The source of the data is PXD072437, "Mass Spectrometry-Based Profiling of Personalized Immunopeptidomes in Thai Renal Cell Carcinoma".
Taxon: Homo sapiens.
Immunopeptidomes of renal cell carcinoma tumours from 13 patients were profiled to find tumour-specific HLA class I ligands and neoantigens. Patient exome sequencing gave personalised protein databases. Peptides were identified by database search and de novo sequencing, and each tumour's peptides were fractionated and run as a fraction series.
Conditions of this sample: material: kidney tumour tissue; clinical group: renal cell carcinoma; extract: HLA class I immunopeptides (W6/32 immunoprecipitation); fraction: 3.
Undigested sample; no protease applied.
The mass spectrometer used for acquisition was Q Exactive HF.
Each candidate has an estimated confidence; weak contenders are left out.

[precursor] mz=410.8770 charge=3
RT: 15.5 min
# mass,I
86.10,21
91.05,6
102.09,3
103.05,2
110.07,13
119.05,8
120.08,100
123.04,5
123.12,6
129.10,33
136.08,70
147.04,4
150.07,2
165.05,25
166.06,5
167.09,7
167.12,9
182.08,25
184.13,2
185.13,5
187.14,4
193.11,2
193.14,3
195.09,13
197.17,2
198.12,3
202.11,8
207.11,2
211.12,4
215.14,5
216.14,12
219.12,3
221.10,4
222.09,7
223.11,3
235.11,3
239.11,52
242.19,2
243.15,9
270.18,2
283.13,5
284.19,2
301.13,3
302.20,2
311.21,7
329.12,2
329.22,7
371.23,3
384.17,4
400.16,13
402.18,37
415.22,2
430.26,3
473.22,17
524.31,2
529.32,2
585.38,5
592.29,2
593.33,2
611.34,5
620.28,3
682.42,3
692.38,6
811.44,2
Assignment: THYAFSKLTY [0.99]
Monoisotopic mass: 1229.6081 Da
Mass error: +0.9 ppm
Matched intensity: 66%
Cleavages seen: 7 of 9
Protein's organism: Homo sapiens
Residues the ladder does not order: T1-H2, K7-L8
Peak assignments: {"L/I immonium": 86.10, "H immonium": 110.07, "F immonium": 120.08, "Y immonium": 136.08, "y1": 182.08, "LT-CO internal": 187.14, "SK-H2O internal": 198.12, "YA-CO internal": 207.11, "a2": 211.12, "LT internal": 215.14, "SK internal": 216.14, "b2-H2O": 221.10, "YA internal": 235.11, "b2": 239.11, "KL internal": 242.19, "y2": 283.13, "HY internal": 301.13, "SKL-H2O internal": 311.21, "SKL internal": 329.22, "b3-H2O": 384.17, "b3": 402.18, "SKLT internal": 430.26, "b4": 473.22, "y4": 524.31, "a5": 592.29, "y5-H2O": 593.33, "y5": 611.34, "b5": 620.28, "y7-H2O": 811.44}